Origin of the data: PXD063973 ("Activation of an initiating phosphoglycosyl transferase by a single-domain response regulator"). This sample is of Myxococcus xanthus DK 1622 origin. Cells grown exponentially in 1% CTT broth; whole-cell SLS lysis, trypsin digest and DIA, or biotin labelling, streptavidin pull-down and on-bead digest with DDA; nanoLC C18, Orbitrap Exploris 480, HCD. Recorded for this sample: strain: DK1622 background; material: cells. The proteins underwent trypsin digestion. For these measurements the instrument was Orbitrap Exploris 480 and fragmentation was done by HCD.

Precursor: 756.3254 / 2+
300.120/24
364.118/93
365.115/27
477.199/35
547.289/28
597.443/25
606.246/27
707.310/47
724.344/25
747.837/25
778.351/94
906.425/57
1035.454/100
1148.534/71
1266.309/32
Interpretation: M(+15.99)SELEQAC(+57.02)SAGNAK (good)
Modifications: oxidation on M1 and carbamidomethylation on C8
Elemental formula: C58H98N18O25S2
Monoisotopic mass: 1510.6392 Da
Precursor error: -1.9 ppm
Bonds covered: 6 of 13
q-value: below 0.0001
Protein match: Dipeptidyl-peptidase (MXAN_3774, Q1D5W7)
Taxon: Myxococcus xanthus
Neutral mass: 1510.636 Da
Fragment annotation: b3-CH4SO 300.12, b3 364.12, b4 477.20, y6 547.29, b5 606.25, y7 707.31, y8 778.35, y9 906.43, y10 1035.45, y11 1148.53